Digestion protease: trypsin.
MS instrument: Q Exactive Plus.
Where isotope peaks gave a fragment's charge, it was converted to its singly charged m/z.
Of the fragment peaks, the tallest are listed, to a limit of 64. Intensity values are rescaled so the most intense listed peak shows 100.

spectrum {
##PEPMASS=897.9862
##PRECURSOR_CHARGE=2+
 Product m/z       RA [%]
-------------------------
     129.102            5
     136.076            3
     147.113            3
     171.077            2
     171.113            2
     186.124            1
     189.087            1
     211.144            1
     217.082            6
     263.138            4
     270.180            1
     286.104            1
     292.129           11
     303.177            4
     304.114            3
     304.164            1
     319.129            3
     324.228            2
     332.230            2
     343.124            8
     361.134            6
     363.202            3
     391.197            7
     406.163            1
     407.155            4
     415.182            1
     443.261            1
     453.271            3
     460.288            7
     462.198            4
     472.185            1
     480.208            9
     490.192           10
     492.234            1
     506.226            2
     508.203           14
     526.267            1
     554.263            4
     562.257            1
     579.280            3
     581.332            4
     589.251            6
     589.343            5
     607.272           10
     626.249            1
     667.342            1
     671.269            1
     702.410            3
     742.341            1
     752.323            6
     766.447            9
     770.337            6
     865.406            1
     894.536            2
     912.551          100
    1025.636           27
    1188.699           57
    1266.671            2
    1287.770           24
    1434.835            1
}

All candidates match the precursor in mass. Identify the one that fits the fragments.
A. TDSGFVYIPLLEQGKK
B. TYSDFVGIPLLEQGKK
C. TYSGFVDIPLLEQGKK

The answer is A.

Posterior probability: 0.99
Fragment annotation:
129.102 → y1-H2O
136.076 → Imm-Y
147.113 → y1
186.124 → GK internal
189.087 → a2
211.144 → IP internal
217.082 → b2
263.138 → VY internal
286.104 → b3-H2O
292.129 → SGF internal
304.114 → b3
304.164 → GFV internal
324.228 → IPL internal
332.230 → y3
343.124 → b4-H2O
361.134 → b4
391.197 → SGFV internal
407.155 → DSGF internal
443.261 → y4-NH3
453.271 → PLLE internal
460.288 → y4
480.208 → a5
490.192 → b5-H2O
508.203 → b5
579.280 → a6
581.332 → PLLEQ internal
607.272 → b6
702.410 → y6
742.341 → a7
752.323 → b7-H2O
770.337 → b7
865.406 → b8-H2O
894.536 → y8-H2O
912.551 → y8
1025.636 → y9
1188.699 → y10
1287.770 → y11
1434.835 → y12